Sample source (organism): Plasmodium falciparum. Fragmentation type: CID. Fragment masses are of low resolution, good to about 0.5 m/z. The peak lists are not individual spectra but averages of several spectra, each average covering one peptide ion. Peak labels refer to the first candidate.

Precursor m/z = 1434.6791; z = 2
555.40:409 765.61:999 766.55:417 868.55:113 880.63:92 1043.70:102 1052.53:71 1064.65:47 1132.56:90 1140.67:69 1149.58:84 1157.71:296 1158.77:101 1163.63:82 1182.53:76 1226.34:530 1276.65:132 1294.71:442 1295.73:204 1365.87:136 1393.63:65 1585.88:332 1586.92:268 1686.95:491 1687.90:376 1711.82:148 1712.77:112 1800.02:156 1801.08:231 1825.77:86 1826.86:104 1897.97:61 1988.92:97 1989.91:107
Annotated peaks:
| m/z | ion |
|---|---|
| 555.40 | y5 |
| 765.61 | y7 +PI |
| 880.63 | y8 +D |
| 1043.70 | y9 +Y |
| 1157.71 | y10 +N |
| 1294.71 | y11 +H |
| 1365.87 | y12 +A |
| 1585.88 | y14 +YG |
| 1686.95 | y15 +T |
| 1800.02 | y16 +L |
| 1226.34 | y21^2 |
| 1182.53 | b10 |
| 1711.82 | b15 |
| 1825.77 | b16 +N |
| 1988.92 | b17 +Y |
| 1140.67 | y10-NH3 |
| 766.55 | y7 iso1 |
| 1158.77 | y10 iso1 |
| 1295.73 | y11 iso1 |
| 1586.92 | y14 iso1 |
| 1687.90 | y15 iso1 |
| 1712.77 | b15 iso1 |
| 1826.86 | b16 iso1 |
| 1989.91 | b17 iso1 |
Peptide matches:
#1 SSQDYMNNELTYGAHNYDPIPVVLK (confidence 0.90)
PTMs: none
Formula: C127H190N32O42S
Theoretical neutral mass: 2867.3436 Da
Intensity explained: 86%
Bond coverage: 11 of 24
Protein's organism: Plasmodium falciparum
Order not shown by the fragments: S1-D4, Y5-E9, Y12-G13, P19-I20, P21-K25